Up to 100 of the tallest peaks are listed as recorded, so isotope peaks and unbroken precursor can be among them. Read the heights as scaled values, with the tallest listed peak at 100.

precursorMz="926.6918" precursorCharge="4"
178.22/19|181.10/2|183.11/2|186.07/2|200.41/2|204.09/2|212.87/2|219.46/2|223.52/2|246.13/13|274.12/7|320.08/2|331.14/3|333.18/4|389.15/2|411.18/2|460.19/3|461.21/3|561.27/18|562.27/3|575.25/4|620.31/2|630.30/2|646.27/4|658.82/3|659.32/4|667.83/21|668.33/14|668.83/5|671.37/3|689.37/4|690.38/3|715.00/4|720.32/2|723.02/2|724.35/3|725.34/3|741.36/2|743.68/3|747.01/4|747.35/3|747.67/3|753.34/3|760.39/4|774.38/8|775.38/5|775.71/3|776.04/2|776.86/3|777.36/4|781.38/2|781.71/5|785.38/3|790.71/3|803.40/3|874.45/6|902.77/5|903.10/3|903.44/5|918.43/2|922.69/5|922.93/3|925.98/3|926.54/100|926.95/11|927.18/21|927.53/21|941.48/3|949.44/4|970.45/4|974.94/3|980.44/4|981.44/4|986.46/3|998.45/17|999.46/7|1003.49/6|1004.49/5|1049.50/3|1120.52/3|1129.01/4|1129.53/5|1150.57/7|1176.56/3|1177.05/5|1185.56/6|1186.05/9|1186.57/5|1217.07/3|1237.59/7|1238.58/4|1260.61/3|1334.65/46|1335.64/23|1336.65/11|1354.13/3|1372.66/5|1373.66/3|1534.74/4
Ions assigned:
333.18  y3
561.27  y5
689.37  y6
760.39  y7
874.45  y8
1003.49  y9
1150.57  y10
1237.59  y11
1334.65  y12
667.83  y12^2
724.35  y13^2
1534.74  y14
902.77  y24^3
274.12  b2
331.14  b3
460.19  b4
998.45  b8
720.32  b12^2
776.86  b13^2
1129.01  b19^2
1185.56  b20^2
790.71  b20^3
986.46  y9-NH3
658.82  y12-H2O^2
659.32  y12-NH3^2
980.44  b8-H2O
981.44  b8-NH3
1120.52  b19-NH3^2
1176.56  b20-H2O^2
1177.05  b20-NH3^2
246.13  a2
389.15  int DC(cam)L
575.25  int PSFEN
562.27  y5+i
668.33  y12^2+i
668.83  y12^2+2i
690.38  y6+i
777.36  b13^2+i
903.10  y24^3+i
903.44  y24^3+2i
999.46  b8+i
1004.49  y9+i
1186.05  b20^2+i
1335.64  y12+i
1336.65  y12+2i
Proposed peptide: C(cam)LGEKWSHPPSC(cam)IKTDC(cam)LSLPSFENAKPMGEK (99%)
Calculated monoisotopic mass: 3702.7303 Da | Error: +2.1 ppm | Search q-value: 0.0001 | Measured neutral mass: 3702.738 Da | Order not shown by the fragments: C1-L2, K5-H8, P9-C12, K14-L18, P28-M29, G30-K32

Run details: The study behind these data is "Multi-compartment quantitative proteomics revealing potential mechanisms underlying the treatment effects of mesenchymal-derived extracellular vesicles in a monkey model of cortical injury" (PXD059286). Sample: Macaca mulatta. Conditions of this sample: material: depleted plasma; health: cortical injury of primary motor cortex; time: 14 days after injury (before second infusion). The digesting enzyme was trypsin. Recorded with HCD fragmentation (instrument: Orbitrap Fusion Lumos).